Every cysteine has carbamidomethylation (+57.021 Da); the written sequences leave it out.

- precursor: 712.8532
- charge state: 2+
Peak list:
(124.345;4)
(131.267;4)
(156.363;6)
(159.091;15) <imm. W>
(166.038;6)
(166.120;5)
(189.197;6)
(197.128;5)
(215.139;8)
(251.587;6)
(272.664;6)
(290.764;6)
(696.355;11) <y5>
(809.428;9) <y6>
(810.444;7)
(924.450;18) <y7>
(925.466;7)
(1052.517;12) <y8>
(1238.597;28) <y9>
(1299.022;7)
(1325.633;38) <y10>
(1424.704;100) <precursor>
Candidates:
* VSWQDLKDFMR, very high
Molecular formula: C64H97N17O18S | Share of listed intensity explained: 74% | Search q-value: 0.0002 | Protein's organism: Mus musculus | Residues whose order the peaks leave open: K7-R11

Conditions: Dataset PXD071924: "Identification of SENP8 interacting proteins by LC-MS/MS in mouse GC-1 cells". The origin of the sample is Mus musculus. Sample details: strain: GC-1 spermatogonial cell line; material: cell lysate; genotype: Flag-SENP8 overexpression; extract: anti-Flag immunoprecipitation, in-gel digest. Peptides were generated by digestion with trypsin. Measured on Orbitrap Fusion Lumos. Peaks come from MaxQuant's processed lists, in which most multiply charged fragments are given as 1+.